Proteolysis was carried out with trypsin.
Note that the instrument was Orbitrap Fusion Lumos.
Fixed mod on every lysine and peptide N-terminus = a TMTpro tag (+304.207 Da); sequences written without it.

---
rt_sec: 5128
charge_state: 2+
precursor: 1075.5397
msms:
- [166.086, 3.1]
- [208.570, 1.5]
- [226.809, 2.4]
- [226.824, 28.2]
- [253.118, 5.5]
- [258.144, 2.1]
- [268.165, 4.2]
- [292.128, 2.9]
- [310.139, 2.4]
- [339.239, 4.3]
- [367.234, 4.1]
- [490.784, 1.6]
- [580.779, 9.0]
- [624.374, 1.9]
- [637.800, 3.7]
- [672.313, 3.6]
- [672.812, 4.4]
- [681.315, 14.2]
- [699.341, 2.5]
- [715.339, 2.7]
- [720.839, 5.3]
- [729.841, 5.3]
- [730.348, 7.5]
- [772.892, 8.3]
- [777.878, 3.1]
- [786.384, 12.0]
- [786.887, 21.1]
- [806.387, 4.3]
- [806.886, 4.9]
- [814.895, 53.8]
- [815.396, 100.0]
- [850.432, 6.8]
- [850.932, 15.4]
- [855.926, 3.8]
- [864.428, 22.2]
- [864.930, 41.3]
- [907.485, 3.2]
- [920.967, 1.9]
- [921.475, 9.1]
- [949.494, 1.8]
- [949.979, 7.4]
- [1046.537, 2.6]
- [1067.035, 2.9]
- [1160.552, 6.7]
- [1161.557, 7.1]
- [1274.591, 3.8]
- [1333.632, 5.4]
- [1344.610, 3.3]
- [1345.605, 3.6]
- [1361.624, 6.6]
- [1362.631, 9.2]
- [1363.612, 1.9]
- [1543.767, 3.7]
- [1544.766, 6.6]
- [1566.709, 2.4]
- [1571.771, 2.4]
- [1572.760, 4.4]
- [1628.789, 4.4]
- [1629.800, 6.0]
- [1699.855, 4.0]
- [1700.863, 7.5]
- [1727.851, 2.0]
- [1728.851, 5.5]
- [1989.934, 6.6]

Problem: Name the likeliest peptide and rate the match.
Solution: YRYEEDNSPLGVIGSF
Match confidence: 99%
Other candidates: n/a

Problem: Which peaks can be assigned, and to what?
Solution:
166.086	y1
253.118	y2
258.144	int. IGS
268.165	int. PLG
292.128	y3-H2O
310.139	y3
367.234	int. PLGV
624.374	b2
672.313	b8-H2O++
672.812	b8-H2O++ 13C
681.315	b8++
720.839	b9-H2O++
729.841	b9++
730.348	b9++ 13C
777.878	b10-NH3++
786.384	b10++
786.887	b10++ 13C
806.387	b11-NH3++
806.886	b11-NH3++ 13C
814.895	b11++
815.396	b11++ 13C
864.428	b12++
864.930	b12++ 13C
920.967	b13++
1160.552	b6
1161.557	b6 13C
1274.591	b7
1333.632	a8
1344.610	b8-NH3
1345.605	b8-NH3 13C
1361.624	b8
1362.631	b8 13C
1543.767	a10
1544.766	a10 13C
1571.771	b10
1628.789	b11
1629.800	b11 13C
1699.855	a12
1700.863	a12 13C
1727.851	b12

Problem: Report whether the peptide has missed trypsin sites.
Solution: Missed sites: 1, after R2.

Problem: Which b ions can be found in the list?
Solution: b2, b6, b7, b8, b9, b10, b11, b12 and b13.

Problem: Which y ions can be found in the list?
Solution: y1, y2 and y3.

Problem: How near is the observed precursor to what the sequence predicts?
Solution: Taking 1075.5399 as the calculated m/z, the error equals -0.2 ppm.